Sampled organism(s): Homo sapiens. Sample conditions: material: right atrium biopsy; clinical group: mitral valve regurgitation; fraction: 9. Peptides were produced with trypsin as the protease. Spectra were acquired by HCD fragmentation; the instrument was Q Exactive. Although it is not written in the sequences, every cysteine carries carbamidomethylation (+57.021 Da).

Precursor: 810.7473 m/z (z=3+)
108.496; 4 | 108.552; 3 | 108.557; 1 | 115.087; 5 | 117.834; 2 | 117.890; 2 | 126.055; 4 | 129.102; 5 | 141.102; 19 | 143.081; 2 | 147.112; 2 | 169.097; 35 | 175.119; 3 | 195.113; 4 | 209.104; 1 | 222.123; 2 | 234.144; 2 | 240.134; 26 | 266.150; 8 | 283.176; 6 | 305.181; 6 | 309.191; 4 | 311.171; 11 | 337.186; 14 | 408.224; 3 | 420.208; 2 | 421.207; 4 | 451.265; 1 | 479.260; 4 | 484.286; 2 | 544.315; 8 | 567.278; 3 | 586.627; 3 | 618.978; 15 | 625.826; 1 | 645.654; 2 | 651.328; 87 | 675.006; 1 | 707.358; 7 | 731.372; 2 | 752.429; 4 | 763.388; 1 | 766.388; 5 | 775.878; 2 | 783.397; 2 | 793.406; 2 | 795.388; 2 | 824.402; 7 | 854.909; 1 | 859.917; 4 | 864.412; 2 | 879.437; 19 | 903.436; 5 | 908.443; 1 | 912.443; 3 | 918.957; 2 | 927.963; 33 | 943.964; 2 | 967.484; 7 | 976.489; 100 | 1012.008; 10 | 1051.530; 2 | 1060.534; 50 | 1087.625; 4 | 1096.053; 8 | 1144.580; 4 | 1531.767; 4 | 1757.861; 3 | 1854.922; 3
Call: AAPAPAPPPEPERPKEVEFDASK
Estimated confidence: near certain
Modifications: none
Calculated monoisotopic mass: 2429.2227 Da
Cleavages seen: 14 of 22
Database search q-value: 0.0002
Organism: Homo sapiens
Observed mass: 2429.220 Da
Ion assignments: 115.087 [a2] | 129.102 [y1-H2O] | 141.102 [AP-CO internal] | 143.081 [b2] | 147.112 [y1] | 169.097 [AP internal] | 195.113 [PP internal] | 222.123 [b3-H2O] | 234.144 [y2] | 240.134 [b3] | 266.150 [PAP internal] | 283.176 [a4] | 305.181 [y3] | 311.171 [b4] | 337.186 [APAP internal] | 408.224 [b5] | 420.208 [y4] | 421.207 [PPPE internal] | 451.265 [a6] | 479.260 [b6] | 567.278 [y5] | 763.388 [y21 3+] | 766.388 [y13 2+] | 795.388 [y7] | 879.437 [y15 2+] | 918.957 [y16-H2O 2+] | 927.963 [y16 2+] | 967.484 [y17-H2O 2+] | 976.489 [y17 2+] | 1012.008 [y18 2+] | 1051.530 [y19-H2O 2+] | 1060.534 [y19 2+] | 1096.053 [y20 2+] | 1144.580 [y21 2+] | 1531.767 [y13] | 1757.861 [y15] | 1854.922 [y16]